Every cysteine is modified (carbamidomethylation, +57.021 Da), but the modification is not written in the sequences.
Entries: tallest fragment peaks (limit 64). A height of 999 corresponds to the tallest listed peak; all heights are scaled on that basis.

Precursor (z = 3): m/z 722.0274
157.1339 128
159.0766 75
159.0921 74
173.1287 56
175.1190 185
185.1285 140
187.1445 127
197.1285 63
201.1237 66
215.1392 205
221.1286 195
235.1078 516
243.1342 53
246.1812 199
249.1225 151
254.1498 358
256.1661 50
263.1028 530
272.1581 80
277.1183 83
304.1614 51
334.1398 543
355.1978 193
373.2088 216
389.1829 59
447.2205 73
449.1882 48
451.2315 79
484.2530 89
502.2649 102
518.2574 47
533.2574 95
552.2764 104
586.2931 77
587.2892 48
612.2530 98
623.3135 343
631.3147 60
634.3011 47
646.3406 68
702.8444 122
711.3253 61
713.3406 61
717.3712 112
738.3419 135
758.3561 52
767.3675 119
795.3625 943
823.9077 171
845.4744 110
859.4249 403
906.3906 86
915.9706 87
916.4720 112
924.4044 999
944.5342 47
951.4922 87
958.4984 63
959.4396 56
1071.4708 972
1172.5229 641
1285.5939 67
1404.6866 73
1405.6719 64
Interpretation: DFAIALESDEEVKALGDDVK
Chance of being right: 99%
Lower-ranked matches: none
Elemental formula: C94H150N22O36
Theoretical neutral mass: 2163.0583 Da
Precursor mass error: +1.0 ppm
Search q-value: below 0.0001
Organism: Ectocarpus siliculosus
Precursor neutral mass: 2163.060 Da
Ion assignments: y2 (246.1812), y5 (533.2574), y6 (646.3406), y7 (717.3712), y8 (845.4744), y9 (944.5342), y13 (1404.6866), y13++ (702.8444), y14++ (767.3675), y15++ (823.9077), y16++ (859.4249), y17++ (915.9706), y18++ (951.4922), b2 (263.1028), b3 (334.1398), b4 (447.2205), b5 (518.2574), y14-H2O++ (758.3561), a2 (235.1078), internal AIA (256.1661), y17++ isotope (916.4720)
Probably co-isolated: GTLTFEGDATFER (2+), giving b2 (159.0766), y1 (175.1190), b3 (272.1581), y2 (304.1614), b4 (373.2088), y3 (451.2315), y4 (552.2764), y5 (623.3135), y6 (738.3419), y7 (795.3625), y8 (924.4044), y9 (1071.4708), y10 (1172.5229)

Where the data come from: Organism of origin: Ectocarpus siliculosus. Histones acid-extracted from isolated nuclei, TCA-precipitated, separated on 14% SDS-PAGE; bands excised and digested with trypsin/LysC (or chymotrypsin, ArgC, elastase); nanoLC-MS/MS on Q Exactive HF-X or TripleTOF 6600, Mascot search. Sample details: strain: Ec32; material: histones from isolated nuclei; extract: acid-extracted histones, SDS-PAGE gel band, protease digest. Enzyme: trypsin. Spectra from Q Exactive HF-X, fragmentation method HCD.